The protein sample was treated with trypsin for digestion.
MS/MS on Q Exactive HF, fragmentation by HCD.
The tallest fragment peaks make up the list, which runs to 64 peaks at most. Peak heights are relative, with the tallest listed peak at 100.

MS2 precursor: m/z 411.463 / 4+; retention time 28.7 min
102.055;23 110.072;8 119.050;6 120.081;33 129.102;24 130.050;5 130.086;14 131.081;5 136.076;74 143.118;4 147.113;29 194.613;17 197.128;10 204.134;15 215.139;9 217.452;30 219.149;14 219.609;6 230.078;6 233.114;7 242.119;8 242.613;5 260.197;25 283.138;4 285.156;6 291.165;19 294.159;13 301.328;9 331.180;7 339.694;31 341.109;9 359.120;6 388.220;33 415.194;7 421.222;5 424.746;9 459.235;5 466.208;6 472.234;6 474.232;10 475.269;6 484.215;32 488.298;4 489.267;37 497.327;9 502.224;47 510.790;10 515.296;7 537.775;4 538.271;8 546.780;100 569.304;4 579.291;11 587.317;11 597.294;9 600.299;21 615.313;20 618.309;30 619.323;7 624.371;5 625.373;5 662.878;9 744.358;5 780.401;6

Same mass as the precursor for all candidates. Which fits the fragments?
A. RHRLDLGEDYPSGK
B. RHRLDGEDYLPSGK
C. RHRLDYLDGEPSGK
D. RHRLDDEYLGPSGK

A

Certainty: 99%
What each peak is:
mz,ion
147.113,y(1)
204.134,y(2)
291.165,y(3)
388.220,y(4)
194.613,y(4)++
597.294,y(11)++
339.694,b(5)++
424.746,b(7)++
489.267,b(8)++
546.780,b(9)++
129.102,y(1)-H2O
130.086,y(1)-NH3
474.232,y(9)-H2O++
331.180,b(5)-NH3++
537.775,b(9)-H2O++
538.271,b(9)-NH3++
102.055,Imm-E
110.072,Imm-H
136.076,Imm-Y
Probably co-isolated: ERESLENDLK [z=3] - y(2) 260.197, b(3) 415.194, b(4) 502.224, b(5) 615.313, y(5) 618.309